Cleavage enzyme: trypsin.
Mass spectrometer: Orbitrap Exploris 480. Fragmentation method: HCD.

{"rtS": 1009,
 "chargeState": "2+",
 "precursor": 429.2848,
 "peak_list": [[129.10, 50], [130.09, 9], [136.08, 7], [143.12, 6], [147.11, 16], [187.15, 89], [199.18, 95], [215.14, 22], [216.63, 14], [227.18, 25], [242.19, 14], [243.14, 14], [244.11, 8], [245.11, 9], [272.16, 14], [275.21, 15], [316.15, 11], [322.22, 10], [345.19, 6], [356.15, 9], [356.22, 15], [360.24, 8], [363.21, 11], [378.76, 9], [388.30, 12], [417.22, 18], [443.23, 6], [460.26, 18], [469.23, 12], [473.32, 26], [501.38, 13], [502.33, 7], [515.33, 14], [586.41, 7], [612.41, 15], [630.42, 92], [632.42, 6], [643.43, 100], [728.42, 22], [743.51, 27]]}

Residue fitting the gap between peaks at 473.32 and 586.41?
It works out to 113.09, which fits leucine or isoleucine (L/I) (residue mass 113.08).

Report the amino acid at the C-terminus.
Lysine, K.

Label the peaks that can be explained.
y1 (147.11), y3 (360.24), y4 (473.32), y5 (586.41), y6 (643.43), y6^2 (322.22), y7^2 (378.76), b2 (215.14), b3 (272.16), y1-18 (129.10), y1-17 (130.09), a2 (187.15)

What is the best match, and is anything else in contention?
TLGILGRK
ID confidence: 0.99
Close rivals: none in contention